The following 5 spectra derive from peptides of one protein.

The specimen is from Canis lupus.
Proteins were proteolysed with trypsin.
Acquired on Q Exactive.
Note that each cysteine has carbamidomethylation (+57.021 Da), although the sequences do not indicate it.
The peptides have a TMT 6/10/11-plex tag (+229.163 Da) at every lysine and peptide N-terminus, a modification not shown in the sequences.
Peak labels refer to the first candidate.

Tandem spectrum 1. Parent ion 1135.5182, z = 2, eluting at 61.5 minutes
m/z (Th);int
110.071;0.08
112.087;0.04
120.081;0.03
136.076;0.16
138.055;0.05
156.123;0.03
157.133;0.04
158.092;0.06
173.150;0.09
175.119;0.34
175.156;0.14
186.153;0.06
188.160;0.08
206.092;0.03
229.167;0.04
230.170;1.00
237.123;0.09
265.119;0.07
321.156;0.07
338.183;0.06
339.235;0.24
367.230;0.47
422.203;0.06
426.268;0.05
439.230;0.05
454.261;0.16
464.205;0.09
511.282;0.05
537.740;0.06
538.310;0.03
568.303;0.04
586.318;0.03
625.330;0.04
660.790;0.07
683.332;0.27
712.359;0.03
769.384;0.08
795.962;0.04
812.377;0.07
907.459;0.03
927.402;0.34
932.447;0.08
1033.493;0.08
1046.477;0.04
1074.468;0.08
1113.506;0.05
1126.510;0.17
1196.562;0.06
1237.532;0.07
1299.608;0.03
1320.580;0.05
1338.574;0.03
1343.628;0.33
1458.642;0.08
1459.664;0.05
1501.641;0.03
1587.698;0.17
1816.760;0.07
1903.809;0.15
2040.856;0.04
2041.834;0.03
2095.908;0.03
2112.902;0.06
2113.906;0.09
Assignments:
175.119,y1 +R
338.183,y2 +Y
439.230,y3 +T
625.330,y5 +SV
712.359,y6 +S
769.384,y7 +G
932.447,y8 +Y
1033.493,y9 +T
1196.562,y10 +Y
1343.628,y11 +F
1458.642,y12 +D
1587.698,y13 +E
1816.760,y16 +GGD
1903.809,y17 +S
367.230,b1 +H
454.261,b2 +S
511.282,b3 +G
568.303,b4 +G
683.332,b5 +D
812.377,b6 +E
927.402,b7 +D
1074.468,b8 +F
1237.532,b9 +Y
1338.574,b10 +T
1501.641,b11 +Y
2095.908,b17
158.092,y1-17
321.156,y2-17
422.203,y3-17
1320.580,b10-18
660.790,b10-18^2
339.235,a1
426.268,a2
1046.477,a8
1126.510,precursor-18^2
237.123,int(YT-28)
265.119,int(YT)
110.071,Imm-H
112.087,Imm-R-17
120.081,Imm-F
136.076,Imm-Y
230.170,tag ion
Call: HSGGDEDFYTYGSSVTYR
Posterior probability: 99%
Lower-ranked matches: n/a

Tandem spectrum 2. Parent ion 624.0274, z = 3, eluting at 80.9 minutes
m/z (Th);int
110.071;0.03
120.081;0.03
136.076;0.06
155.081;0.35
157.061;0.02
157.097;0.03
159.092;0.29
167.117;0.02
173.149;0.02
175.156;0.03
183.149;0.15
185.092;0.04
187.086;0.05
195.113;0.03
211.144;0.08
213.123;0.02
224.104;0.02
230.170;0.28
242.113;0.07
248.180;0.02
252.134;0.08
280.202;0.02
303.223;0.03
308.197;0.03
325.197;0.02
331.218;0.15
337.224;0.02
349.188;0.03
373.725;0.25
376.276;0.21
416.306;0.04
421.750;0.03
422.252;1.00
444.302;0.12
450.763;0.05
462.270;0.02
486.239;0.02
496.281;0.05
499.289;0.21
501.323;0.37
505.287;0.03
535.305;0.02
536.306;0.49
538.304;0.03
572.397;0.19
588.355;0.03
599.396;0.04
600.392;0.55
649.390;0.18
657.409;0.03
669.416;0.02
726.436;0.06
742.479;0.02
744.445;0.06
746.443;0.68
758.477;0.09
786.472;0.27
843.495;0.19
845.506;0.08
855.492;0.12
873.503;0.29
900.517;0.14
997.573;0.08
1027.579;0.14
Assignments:
376.276,y1 +K
536.306,y2 +C
649.390,y3 +I
325.197,y3^2
746.443,y4 +P
373.725,y4^2
843.495,y5 +P
422.252,y5^2
900.517,y6 +G
450.763,y6^2
997.573,y7 +P
499.289,y7^2
331.218,b1 +T
444.302,b2 +I
501.323,b3 +G
600.392,b4 +V
786.472,b5 +W
873.503,b6 +S
1027.579,b8 +PG
855.492,b6-18
303.223,a1
416.306,a2
572.397,a4
758.477,a5
845.506,a6
155.081,int(PG)
157.097,int(GV)
167.117,int(PP-28)
183.149,int(PI-28)
185.092,int(SP)
195.113,int(PP)
211.144,int(PI)
224.104,int(SPG-18)
242.113,int(SPG)
252.134,int(PGP)
308.197,int(PPI)
349.188,int(PGPP)
462.270,int(PGPPI)
159.092,Imm-W
230.170,tag ion
Call: TIGVWSPGPPICK
Posterior probability: 99%
Lower-ranked matches: n/a

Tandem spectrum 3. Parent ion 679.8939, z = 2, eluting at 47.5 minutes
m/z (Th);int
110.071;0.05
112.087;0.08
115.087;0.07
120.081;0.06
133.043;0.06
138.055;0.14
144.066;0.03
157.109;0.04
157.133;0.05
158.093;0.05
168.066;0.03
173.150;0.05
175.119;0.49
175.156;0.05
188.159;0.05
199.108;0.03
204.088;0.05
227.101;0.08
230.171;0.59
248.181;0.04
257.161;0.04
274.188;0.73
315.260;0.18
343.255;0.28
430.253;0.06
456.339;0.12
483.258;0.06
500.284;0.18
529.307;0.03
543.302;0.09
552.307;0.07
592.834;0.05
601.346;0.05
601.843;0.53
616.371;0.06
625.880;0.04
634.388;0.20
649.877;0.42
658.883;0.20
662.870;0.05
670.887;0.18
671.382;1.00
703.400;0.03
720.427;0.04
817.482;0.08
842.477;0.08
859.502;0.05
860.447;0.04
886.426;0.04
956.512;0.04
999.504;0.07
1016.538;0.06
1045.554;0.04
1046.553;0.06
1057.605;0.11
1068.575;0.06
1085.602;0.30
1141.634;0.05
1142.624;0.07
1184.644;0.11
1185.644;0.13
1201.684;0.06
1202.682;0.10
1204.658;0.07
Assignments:
175.119,y1 +R
274.188,y2 +V
500.284,y4 +PE
1016.538,y8
343.255,b1 +I
456.339,b2 +I
616.371,b3 +C
703.400,b4 +S
859.502,b5 +R
430.253,b5^2
1085.602,b7 +PE
543.302,b7^2
592.834,b8^2 +V
157.109,y1-18
158.093,y1-17
257.161,y2-17
483.258,y4-17
886.426,y7-17
999.504,y8-17
842.477,b5-17
1068.575,b7-17
315.260,a1
1057.605,a7
670.887,precursor-18^2
671.382,precursor-17^2
199.108,int(PE-28)
227.101,int(PE)
112.087,Imm-R-17
133.043,Imm-C(cam)
230.171,tag ion
Call: IICSRPEVR
Posterior probability: 99%
Lower-ranked matches: n/a

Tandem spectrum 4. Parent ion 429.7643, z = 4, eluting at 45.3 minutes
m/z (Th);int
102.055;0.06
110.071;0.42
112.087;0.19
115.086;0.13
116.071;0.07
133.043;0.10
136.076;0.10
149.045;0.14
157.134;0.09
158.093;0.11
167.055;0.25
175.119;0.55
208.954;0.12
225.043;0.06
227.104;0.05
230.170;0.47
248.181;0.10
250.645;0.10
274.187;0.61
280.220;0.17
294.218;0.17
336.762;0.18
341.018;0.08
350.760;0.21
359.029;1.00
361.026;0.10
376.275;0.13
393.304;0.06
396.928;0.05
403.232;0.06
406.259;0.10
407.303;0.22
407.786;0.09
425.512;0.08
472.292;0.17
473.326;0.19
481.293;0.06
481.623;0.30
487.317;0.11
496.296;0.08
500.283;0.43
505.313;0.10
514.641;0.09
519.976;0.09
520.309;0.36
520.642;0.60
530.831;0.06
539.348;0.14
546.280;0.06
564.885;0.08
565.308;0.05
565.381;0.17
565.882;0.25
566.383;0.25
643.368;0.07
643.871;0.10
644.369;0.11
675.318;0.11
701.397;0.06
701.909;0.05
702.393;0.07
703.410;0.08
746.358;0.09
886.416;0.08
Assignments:
175.119,y1 +R
274.187,y2 +V
403.232,y3 +E
500.283,y4 +P
250.645,y4^2
565.308,y9^2
294.218,b1^2 +K
350.760,b2^2 +I
407.303,b3^2 +I
487.317,b4^2 +C
530.831,b5^2 +S
406.259,b6^3 +R
481.623,b8^3 +PE
514.641,b9^3 +V
158.093,y1-17
886.416,y7-17
425.512,precursor-17^4
102.055,Imm-E
112.087,Imm-R-17
133.043,Imm-C(cam)
230.170,tag ion
Call: KIICSRPEVR
Posterior probability: 99%
Lower-ranked matches: n/a

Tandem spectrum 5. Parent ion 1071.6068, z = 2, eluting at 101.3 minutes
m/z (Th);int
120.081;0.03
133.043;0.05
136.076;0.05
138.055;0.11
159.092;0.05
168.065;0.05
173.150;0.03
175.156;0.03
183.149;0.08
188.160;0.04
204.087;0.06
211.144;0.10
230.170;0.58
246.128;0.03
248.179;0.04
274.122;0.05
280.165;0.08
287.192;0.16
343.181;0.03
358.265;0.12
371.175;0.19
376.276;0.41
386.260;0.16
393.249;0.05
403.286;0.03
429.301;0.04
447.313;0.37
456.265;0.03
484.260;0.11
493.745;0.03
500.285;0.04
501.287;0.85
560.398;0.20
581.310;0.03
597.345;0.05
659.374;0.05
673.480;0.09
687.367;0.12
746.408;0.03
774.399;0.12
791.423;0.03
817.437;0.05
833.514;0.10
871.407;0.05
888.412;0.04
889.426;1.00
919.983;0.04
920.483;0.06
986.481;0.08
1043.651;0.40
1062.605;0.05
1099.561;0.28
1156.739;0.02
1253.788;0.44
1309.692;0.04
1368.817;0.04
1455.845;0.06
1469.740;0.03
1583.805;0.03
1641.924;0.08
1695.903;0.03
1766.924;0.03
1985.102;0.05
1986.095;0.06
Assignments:
376.276,y1 +K
447.313,y2 +A
560.398,y3 +I
673.480,y4 +I
833.514,y5 +C
1043.651,y7 +PL
1156.739,y8 +L
1253.788,y9 +P
1368.817,y10 +D
1455.845,y11 +S
1641.924,y12 +W
287.192,b1 +G
386.260,b2 +V
501.287,b3 +D
687.367,b4 +W
774.399,b5 +S
889.426,b6 +D
986.481,b7 +P
1099.561,b8 +L
1309.692,b10 +PL
1469.740,b11 +C
1695.903,b13 +II
1766.924,b14 +A
429.301,y2-18
871.407,b6-18
358.265,a2
659.374,a4
746.408,a5
1062.605,precursor-18^2
183.149,int(PL-28)
211.144,int(PL)
246.128,int(LC-28)
274.122,int(LC)
371.175,int(PLC)
484.260,int(LPLC)
581.310,int(PLPLC)
597.345,int(PLCII)
133.043,Imm-C(cam)
159.092,Imm-W
230.170,tag ion
Call: GVDWSDPLPLCIIAK
Posterior probability: 99%
Lower-ranked matches: n/a

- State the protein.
  Complement component 4 binding protein alpha (LOC100855476, A0A8C0YYV5).

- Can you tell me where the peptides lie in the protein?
  GVDWSDPLPLCIIAK (166-180), HSGGDEDFYTYGSSVTYR (192-209), TIGVWSPGPPICK (230-242), KIICSRPEVR (243-252), IICSRPEVR (244-252).

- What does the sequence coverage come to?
  Sequence coverage is 9% (56 of 606 residues).